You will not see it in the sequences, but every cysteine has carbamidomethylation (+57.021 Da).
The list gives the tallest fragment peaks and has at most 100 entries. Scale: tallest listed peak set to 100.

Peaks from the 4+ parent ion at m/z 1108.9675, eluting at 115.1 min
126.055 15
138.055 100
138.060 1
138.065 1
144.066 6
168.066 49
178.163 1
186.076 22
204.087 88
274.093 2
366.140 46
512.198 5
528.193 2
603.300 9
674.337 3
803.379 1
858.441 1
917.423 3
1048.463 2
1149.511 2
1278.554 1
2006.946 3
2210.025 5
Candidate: AVISMLNETMNEAPEETK carrying about 2426 Da of N-glycan of unsettled composition [90%]
Observed mass: 4431.841 Da
Marked peaks:
mz,ion
138.055,HexNAc fragment oxonium
204.087,HexNAc oxonium
168.066,HexNAc-2H2O oxonium
366.140,HexHexNAc oxonium
186.076,HexNAc-H2O oxonium
603.300,y5
144.066,HexNAc fragment oxonium
512.198,HexHexNAcFuc oxonium
2210.025,Y1
674.337,y6
2006.946,Y0
917.423,y8
1149.511,y10
528.193,Hex2HexNAc oxonium
1048.463,y9
803.379,y7
858.441,b8
1278.554,y11

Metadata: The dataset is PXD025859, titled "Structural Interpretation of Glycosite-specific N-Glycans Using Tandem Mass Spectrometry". Proteolysis was carried out with trypsin. Fragmentation by HCD; spectra measured on Orbitrap Fusion Lumos.